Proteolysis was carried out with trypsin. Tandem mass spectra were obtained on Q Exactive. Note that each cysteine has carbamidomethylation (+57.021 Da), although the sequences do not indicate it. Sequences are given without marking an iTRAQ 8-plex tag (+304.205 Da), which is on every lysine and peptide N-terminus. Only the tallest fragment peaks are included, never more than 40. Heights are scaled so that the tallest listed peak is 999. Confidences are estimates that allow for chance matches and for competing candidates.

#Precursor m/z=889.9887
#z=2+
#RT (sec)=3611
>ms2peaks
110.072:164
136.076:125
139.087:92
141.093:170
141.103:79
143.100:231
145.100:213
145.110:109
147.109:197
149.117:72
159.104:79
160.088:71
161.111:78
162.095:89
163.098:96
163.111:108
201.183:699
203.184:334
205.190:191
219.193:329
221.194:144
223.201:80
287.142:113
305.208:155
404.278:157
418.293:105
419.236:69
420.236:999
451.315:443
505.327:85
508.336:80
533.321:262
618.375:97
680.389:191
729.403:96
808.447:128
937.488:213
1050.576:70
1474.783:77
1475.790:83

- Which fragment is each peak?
  136.08 [immonium Y], 305.21 [whole tag], 420.24 [b1], 451.32 [y1], 505.33 [a2], 533.32 [b2], 680.39 [b3], 729.40 [y3], 808.45 [b4], 937.49 [b5], 1050.58 [b6]

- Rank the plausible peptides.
  DIFQEIYDK, probability 99%

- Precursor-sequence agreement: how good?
  Calc. m/z 889.9929, error -4.7 ppm.

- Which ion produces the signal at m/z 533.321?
  The identity of the m/z 533.321 peak is b2: the first 2 residues (DI), charge 1+.